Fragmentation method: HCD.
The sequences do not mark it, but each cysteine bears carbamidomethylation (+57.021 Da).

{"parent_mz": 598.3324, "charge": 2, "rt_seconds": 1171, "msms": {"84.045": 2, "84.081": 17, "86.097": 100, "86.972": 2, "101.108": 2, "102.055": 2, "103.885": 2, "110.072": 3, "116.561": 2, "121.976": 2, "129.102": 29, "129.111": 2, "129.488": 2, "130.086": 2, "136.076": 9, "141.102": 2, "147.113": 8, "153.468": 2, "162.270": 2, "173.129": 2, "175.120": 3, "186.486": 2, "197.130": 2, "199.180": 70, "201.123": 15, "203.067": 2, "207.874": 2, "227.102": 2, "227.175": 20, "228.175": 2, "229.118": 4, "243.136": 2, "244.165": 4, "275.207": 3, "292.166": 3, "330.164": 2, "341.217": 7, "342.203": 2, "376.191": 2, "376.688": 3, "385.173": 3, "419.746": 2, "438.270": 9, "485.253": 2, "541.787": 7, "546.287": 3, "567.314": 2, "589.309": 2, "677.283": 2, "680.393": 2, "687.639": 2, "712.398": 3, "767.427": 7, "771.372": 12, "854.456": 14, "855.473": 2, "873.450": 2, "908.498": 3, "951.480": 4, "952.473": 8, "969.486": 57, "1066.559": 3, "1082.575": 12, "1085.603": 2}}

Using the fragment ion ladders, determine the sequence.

Converting the precursor at m/z 598.3324 (2+) to neutral mass gives 1194.650 Da.

We read the y series from the C-terminus, starting from water plus a proton (19.018):
y1 147.113: +128.095 = K
y2 275.207: +128.094 = K
y3 438.270: +163.063 = Y
y4 567.314: +129.044 = E
y5 680.393: +113.079 = L/I
y6 767.427: +87.034 = S
y7 854.456: +87.029 = S
y8 969.486: +115.030 = D
y9 1082.575: +113.089 = L/I
MH+ minus the last y ion: 113.08 = L/I

The b ions, taken from the N-terminus, build up from a proton (1.007):
b2 227.175: +226.168 = perhaps L/I + L/I
b3 342.203: +115.028 = D

Peptide match LLDSSLEYKK; calc. mass 1194.650 Da. The masses do not tell L from I, so that choice is not read from the ladders.

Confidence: high, 99%
Assignments:
E-18 immonium	84.045
K-17 immonium	84.081
L/I immonium	86.097
K immonium	101.108
E immonium	102.055
y1-18	129.102
y1-17	130.086
Y immonium	136.076
y1	147.113
int SL-28	173.129
a2	199.180
int SL	201.123
int DS	203.067
b2	227.175
int LD	229.118
int LE	243.136
y2	275.207
int YK	292.166
int SLE	330.164
b3	342.203
y3	438.270
y8^2+	485.253
y9^2+	541.787
y4	567.314
y5	680.393
y6	767.427
y7	854.456
y8-18	951.480
y8-17	952.473
y8	969.486
y9	1082.575